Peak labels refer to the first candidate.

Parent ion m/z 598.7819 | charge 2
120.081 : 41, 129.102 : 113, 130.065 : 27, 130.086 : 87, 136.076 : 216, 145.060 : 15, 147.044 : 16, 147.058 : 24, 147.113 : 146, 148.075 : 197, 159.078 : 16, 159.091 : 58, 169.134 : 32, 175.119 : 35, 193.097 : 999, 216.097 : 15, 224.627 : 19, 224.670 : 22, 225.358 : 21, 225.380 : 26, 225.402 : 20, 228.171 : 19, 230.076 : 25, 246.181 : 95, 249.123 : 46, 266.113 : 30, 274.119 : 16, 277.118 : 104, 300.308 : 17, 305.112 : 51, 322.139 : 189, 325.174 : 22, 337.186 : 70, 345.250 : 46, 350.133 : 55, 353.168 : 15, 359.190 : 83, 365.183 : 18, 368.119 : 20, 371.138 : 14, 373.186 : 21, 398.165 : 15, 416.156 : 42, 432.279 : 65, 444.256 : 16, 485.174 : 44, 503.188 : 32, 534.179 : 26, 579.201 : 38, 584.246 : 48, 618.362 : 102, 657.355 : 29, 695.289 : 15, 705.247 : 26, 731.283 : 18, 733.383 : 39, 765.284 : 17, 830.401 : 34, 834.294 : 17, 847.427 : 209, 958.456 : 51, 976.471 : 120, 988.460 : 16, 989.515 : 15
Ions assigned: 147.113 [y1+ +K]; 246.181 [y2+ +V]; 345.250 [y3+ +V]; 432.279 [y4+ +S]; 618.362 [y5+ +W]; 733.383 [y6+ +D]; 847.427 [y7+ +N]; 976.471 [y8+ +E]; 350.133 [b2+ +[+57.0215]-YE]; 579.201 [b4+ +ND]; 765.284 [b5+ +W]; 129.102 [y1-H2O+]; 130.086 [y1-NH3+]; 228.171 [y2-H2O+]; 830.401 [y7-NH3+]; 958.456 [y8-H2O+]; 834.294 [b6-H2O+]; 193.097 [a1+]; 322.139 [a2+]; 230.076 [int. ND]; 274.119 [int. WS]; 373.186 [int. WSV]; 416.156 [int. NDW]; 503.188 [int. NDWS]; 136.076 [immonium Y]; 159.091 [immonium W]
Assignment: [+57.0215]-YENDWSVVK (80%)

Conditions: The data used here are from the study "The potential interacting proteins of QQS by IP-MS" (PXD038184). Sample source (organism): Arabidopsis thaliana. The protein sample was treated with trypsin for digestion. Recorded with HCD fragmentation (instrument: LTQ).